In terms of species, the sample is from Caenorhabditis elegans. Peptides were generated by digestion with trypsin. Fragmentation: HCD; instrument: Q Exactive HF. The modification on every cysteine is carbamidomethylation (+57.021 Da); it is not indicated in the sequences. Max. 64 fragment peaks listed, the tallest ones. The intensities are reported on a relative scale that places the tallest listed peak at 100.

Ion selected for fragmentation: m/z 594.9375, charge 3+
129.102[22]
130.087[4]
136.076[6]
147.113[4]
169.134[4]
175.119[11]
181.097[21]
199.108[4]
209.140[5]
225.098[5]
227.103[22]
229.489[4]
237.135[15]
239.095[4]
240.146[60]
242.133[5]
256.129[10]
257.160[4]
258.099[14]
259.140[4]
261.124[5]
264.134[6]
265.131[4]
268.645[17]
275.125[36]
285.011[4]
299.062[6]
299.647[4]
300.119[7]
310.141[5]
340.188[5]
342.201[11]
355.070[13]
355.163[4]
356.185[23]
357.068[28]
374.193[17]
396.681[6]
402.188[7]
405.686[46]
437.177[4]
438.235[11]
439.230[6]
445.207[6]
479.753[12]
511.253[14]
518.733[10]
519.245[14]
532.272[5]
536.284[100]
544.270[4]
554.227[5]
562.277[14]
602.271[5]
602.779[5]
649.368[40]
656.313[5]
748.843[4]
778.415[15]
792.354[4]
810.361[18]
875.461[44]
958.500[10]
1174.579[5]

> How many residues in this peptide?
Peptide length = 14 residues.

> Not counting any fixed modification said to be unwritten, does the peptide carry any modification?
Yes. Present: phosphorylation on T7.

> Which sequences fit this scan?
#1 HHVHSET[Phospho]PELPYTR: 95%

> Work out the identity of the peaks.
175.119 y1 | 439.230 y3 | 536.284 y4 | 268.645 y4++ | 649.368 y5 | 778.415 y6 | 875.461 y7 | 438.235 y7++ | 275.125 b2 | 374.193 b3 | 511.253 b4 | 256.129 b4++ | 299.647 b5++ | 259.140 y2-NH3 | 958.500 y8-H3PO4 | 479.753 y8-H3PO4++ | 544.270 y9-H3PO4++ | 1174.579 y10-H3PO4 | 356.185 b3-H2O | 355.163 b6-H2O++ | 810.361 b7-H3PO4 | 405.686 b7-H3PO4++ | 518.733 b9-H3PO4++ | 562.277 parent-H3PO4+++ | 199.108 internal-PE-CO | 209.140 internal-HV-CO | 225.098 internal-HS | 227.103 internal-PE | 237.135 internal-HV | 261.124 internal-PY | 340.188 internal-PEL | 136.076 immonium Y

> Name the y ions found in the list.
y1, y3, y4, y5, y6 and y7.

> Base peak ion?
Identity of m/z 536.284: y4 - the last 4 residues (PYTR), charge 1+.

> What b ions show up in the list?
b2, b3, b4 and b5.